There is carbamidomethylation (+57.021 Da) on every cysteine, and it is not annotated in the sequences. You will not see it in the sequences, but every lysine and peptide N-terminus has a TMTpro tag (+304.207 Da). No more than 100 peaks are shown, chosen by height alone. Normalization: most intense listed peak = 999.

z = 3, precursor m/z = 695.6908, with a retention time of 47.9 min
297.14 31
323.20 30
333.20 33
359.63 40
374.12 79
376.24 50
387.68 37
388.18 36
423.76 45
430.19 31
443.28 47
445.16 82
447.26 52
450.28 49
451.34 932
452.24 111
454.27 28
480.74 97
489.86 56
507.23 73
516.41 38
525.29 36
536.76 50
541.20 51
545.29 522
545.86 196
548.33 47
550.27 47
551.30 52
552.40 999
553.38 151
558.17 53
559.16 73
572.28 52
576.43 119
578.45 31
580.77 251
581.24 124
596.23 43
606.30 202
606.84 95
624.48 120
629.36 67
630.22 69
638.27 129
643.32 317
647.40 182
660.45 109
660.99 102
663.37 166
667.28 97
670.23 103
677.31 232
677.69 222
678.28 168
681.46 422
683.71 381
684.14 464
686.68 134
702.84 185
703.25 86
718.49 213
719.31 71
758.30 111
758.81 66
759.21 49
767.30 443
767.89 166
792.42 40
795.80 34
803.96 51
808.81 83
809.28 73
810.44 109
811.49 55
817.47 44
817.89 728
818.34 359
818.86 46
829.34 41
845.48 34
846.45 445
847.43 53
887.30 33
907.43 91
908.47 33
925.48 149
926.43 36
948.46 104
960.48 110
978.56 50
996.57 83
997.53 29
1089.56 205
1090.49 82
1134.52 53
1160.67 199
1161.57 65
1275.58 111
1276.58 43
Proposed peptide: AAEAAQNEADEETK - 99%
PTMs: only the fixed ones
Elemental formula: C74[13C]14H143N19[15N]4O34
Monoisotopic mass: 2084.0519 Da
Backbone bonds with an ion: 13 of 13
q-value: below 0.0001
Precursor neutral mass: 2084.051 Da
Order not shown by the fragments: none
Identified fragments:
| m/z | ion |
|---|---|
| 376.24 | b1 |
| 447.26 | b2 |
| 451.34 | y1 |
| 452.24 | y1 iso1 |
| 480.74 | b7²⁺ |
| 545.29 | b8²⁺ |
| 548.33 | a3 |
| 552.40 | y2 |
| 553.38 | y2 iso1 |
| 576.43 | b3 |
| 580.77 | b9²⁺ |
| 638.27 | b10²⁺ |
| 647.40 | b4 |
| 663.37 | y3-H2O |
| 681.46 | y3 |
| 684.14 | y9²⁺ |
| 702.84 | b11²⁺ |
| 718.49 | b5 |
| 719.31 | b5 iso1 |
| 767.30 | b12²⁺ |
| 792.42 | y4-H2O |
| 810.44 | y4 |
| 811.49 | y4 iso1 |
| 817.89 | b13²⁺ |
| 846.45 | b6 |
| 847.43 | b6 iso1 |
| 907.43 | y5-H2O |
| 925.48 | y5 |
| 926.43 | y5 iso1 |
| 960.48 | b7 |
| 978.56 | y6-H2O |
| 996.57 | y6 |
| 997.53 | y6 iso1 |
| 1089.56 | b8 |
| 1090.49 | b8 iso1 |
| 1160.67 | b9 |
| 1161.57 | b9 iso1 |
| 1275.58 | b10 |
| 1276.58 | b10 iso1 |

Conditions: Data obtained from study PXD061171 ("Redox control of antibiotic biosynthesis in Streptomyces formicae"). The specimen is from Streptomyces formicae. Experimental condition: material: whole-cell biomass; medium: SFM agar; time: 5 days growth. Peptides were produced with trypsin as the protease. Fragmentation by CID; spectra measured on Orbitrap Eclipse. MS2 resolution: low (0.5 m/z tolerance).